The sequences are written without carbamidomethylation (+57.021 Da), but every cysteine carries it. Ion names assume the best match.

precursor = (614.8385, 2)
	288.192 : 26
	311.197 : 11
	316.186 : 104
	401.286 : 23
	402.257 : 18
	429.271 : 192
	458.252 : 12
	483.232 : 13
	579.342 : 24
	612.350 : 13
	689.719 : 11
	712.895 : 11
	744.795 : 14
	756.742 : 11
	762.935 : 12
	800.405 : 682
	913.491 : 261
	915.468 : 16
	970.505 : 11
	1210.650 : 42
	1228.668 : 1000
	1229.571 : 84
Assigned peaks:
y7	800.405
y8	913.491
b2	316.186
b3	429.271
a2	288.192
parent	1228.668
Peptide: TK[+86.0368]LPWDAVGR
Reliability: toss-up

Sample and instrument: The analysed material came from Mus musculus. Sample details: material: kidney. The digest was prepared with trypsin. Instrument = timsTOF Pro. Peaks come from MaxQuant's processed lists, in which most multiply charged fragments are given as 1+.